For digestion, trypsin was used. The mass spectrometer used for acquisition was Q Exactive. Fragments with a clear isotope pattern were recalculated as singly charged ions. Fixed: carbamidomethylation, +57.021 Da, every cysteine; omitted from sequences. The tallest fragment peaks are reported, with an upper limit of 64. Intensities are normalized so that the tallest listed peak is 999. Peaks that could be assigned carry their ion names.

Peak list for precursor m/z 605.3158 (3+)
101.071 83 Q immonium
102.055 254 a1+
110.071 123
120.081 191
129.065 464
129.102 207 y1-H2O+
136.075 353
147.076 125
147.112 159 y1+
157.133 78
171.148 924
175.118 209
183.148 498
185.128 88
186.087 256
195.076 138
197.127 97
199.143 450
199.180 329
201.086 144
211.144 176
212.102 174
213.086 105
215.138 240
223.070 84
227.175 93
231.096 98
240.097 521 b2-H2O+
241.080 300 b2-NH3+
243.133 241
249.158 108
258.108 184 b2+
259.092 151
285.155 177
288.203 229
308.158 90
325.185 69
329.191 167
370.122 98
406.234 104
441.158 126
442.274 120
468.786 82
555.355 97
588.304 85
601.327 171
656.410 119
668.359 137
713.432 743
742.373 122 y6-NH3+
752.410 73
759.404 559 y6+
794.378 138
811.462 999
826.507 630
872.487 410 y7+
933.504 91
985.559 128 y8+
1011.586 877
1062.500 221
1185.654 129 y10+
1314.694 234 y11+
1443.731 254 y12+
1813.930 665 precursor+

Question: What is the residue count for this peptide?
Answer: Length: 15 residues.

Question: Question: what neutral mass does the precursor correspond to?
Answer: Evaluating 3 × (m/z − 1.00728) gives 1812.926 Da.

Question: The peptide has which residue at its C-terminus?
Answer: It is lysine (K).

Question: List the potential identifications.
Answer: EQIEEEALINNLRDK, 99%

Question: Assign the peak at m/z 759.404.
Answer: The peak at m/z 759.404 is y6+: the last 6 residues (NNLRDK), charge 1+.

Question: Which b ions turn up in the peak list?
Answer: b2.

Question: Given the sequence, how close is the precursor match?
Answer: Taking 605.3145 as the calculated m/z, the error equals +2.1 ppm.

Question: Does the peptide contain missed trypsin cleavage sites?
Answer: 1 missed, following R13.